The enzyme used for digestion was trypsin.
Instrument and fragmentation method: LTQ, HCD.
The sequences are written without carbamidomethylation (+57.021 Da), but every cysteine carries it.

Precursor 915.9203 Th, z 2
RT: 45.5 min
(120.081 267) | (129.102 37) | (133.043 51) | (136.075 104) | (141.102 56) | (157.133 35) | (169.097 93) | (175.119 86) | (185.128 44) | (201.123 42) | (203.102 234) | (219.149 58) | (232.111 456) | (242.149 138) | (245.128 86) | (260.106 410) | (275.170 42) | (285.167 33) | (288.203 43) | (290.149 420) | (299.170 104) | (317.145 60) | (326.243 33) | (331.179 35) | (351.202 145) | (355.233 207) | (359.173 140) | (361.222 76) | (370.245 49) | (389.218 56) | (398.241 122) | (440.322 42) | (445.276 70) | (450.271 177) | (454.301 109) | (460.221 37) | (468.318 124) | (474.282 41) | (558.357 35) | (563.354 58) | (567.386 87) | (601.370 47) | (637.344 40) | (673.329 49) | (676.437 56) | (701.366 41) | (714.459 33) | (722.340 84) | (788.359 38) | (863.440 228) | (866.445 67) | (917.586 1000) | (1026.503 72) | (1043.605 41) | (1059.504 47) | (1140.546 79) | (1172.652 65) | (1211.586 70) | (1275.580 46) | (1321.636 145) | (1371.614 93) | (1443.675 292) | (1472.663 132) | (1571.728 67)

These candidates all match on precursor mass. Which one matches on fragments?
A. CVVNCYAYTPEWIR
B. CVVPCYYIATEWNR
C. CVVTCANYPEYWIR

CVVTCANYPEYWIR, candidate C.

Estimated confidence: 99%
Fragment assignments:
175.119  y1+
288.203  y2+
474.282  y3+
637.344  y4+
863.440  y6+
1026.503  y7+
1140.546  y8+
1211.586  y9+
1371.614  y10+
1472.663  y11+
1571.728  y12+
260.106  b2+
359.173  b3+
460.221  b4+
133.043  a1+
232.111  a2+
331.179  a3+
136.075  imm Y